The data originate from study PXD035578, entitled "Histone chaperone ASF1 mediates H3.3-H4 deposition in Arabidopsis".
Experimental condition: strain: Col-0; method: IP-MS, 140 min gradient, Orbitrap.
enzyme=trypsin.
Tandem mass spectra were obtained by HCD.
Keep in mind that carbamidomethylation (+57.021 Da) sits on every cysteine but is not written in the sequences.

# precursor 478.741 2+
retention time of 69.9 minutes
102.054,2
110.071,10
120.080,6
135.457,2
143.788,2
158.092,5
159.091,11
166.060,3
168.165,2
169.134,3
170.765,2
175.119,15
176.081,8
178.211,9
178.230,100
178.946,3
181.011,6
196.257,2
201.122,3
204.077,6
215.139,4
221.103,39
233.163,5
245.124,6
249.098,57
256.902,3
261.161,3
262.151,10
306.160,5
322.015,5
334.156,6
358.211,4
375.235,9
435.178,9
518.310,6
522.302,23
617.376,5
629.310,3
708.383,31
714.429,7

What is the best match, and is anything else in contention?
1. [Gln->pyro-Glu]-QHWFISR 0.99

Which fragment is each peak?
Imm-H (110.07); Imm-F (120.08); y1-NH3 (158.09); Imm-W (159.09); y1 (175.12); int(IS) (201.12); a2 (221.10); int(FI-CO) (233.16); y2-NH3 (245.12); b2 (249.10); int(FI) (261.16); y2 (262.15); int(WF-CO) (306.16); int(WF) (334.16); y3-NH3 (358.21); y3 (375.24); b3 (435.18); y4 (522.30); y5 (708.38)

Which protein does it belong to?
WD repeat-containing protein PCN (PCN, Q8RXU6), residues 619 to 625 (not unique: other genes encoding it, 9).

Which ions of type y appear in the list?
y1, y2, y3, y4 and y5.